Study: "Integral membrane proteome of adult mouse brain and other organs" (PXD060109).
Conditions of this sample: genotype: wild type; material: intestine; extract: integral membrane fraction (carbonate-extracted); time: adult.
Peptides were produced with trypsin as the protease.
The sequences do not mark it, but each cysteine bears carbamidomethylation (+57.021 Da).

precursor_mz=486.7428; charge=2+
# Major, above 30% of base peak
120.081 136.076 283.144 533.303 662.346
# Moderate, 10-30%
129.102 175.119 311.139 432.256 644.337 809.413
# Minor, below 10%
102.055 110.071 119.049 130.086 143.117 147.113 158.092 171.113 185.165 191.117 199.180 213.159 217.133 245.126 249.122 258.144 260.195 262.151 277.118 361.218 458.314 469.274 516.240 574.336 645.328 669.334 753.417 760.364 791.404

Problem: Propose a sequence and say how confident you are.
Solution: YFETAVSR
Confidence: almost certain, 99%

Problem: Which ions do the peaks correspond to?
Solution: 102.055: imm. E; 120.081: imm. F; 136.076: imm. Y; 143.117: internal AV-CO; 158.092: y1-NH3; 171.113: internal AV; 175.119: y1; 245.126: y2-NH3; 249.122: internal FE-CO; 258.144: internal AVS; 262.151: y2; 277.118: internal FE; 283.144: a2; 311.139: b2; 361.218: y3; 432.256: y4; 533.303: y5; 644.337: y6-H2O; 662.346: y6; 791.404: y7-H2O; 809.413: y7

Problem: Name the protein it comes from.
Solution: H-2 class I histocompatibility antigen, D-B alpha chain (H2-D1, P01899), residues 31 to 38 (not unique: other genes encoding it, 10).

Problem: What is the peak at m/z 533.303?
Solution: The ion observed at m/z 533.303 is y5. It represents the last 5 residues (TAVSR), charge 1+.

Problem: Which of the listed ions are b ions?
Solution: b2.